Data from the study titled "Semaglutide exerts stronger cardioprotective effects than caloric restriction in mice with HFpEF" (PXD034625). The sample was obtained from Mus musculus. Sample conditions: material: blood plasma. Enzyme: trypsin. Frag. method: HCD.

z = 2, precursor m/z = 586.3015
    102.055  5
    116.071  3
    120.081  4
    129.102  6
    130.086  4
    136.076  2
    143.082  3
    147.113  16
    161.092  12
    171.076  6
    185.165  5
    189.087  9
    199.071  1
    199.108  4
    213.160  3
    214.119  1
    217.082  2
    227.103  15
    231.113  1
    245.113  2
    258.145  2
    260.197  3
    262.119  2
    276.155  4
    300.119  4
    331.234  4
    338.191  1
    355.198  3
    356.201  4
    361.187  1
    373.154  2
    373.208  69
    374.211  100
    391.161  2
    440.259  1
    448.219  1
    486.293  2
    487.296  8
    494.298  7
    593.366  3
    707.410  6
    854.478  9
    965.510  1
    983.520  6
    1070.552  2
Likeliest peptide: TSEFNVYALK
Estimated confidence: very strong
PTMs: none; Chemical formula: C54H82N12O17; Error: -3.1 ppm; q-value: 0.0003; Organism: Mus musculus; Measured neutral mass: 1170.588 Da; Order not shown by the fragments: none
What each peak is: 147.113 is y1 +K, 260.197 is y2 +L, 331.234 is y3 +A, 494.298 is y4 +Y, 593.366 is y5 +V, 707.410 is y6 +N, 854.478 is y7 +F, 983.520 is y8 +E, 1070.552 is y9 +S, 189.087 is b2 +TS, 129.102 is y1-18, 130.086 is y1-17, 965.510 is y8-18, 171.076 is b2-18, 300.119 is b3-18, 161.092 is a2, 361.187 is internal-FNV, 373.154 is internal-EFN-18, 391.161 is internal-EFN, 448.219 is internal-NVYA, 102.055 is imm. E, 120.081 is imm. F, 136.076 is imm. Y